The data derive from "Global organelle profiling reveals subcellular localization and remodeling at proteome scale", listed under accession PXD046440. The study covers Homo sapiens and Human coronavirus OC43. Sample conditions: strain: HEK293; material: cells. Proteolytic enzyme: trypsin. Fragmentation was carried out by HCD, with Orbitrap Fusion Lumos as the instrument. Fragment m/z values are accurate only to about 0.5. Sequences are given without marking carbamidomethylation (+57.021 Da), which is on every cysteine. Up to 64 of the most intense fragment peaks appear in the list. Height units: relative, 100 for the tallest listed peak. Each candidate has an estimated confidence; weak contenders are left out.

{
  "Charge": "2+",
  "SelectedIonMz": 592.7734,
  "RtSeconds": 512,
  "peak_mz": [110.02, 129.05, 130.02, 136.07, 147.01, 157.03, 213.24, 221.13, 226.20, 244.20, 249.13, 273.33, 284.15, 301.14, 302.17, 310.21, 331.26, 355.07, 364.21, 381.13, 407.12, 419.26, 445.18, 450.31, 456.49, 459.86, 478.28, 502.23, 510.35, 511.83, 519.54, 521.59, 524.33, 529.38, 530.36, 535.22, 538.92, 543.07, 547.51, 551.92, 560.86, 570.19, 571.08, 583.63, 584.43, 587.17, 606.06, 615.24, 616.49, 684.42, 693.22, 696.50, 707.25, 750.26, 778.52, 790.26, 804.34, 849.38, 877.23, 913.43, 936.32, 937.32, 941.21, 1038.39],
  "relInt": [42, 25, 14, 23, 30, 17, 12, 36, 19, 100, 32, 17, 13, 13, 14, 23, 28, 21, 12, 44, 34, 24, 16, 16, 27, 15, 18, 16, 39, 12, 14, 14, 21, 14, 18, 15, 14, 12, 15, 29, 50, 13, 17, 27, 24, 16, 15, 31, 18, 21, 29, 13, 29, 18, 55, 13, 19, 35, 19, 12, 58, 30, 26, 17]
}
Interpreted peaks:
m/z 147.01: y1
m/z 244.20: y2
m/z 570.19: y4
m/z 707.25: y5
m/z 778.52: y6
m/z 849.38: y7
m/z 936.32: y8
m/z 249.13: b2
m/z 478.28: b5
m/z 615.24: b6
m/z 941.21: b8
m/z 1038.39: b9
m/z 129.05: y1-H2O
m/z 226.20: y2-H2O
m/z 221.13: a2
m/z 407.12: y3 or b4
m/z 583.63: precursor-H2O(2+)
m/z 110.02: immonium H
m/z 136.07: immonium Y
m/z 937.32: y8+i
Putative peptide: M[Oxidation]TSAAHYYPK, 99%
PTMs: oxidation on M1 | Elemental formula: C53H77N13O16S | Explained intensity: 45% | Bond coverage: 7 of 9 | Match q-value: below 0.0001 | Species: Homo sapiens | Measured neutral mass: 1183.532 Da | Residues the ladder does not order: M1-T2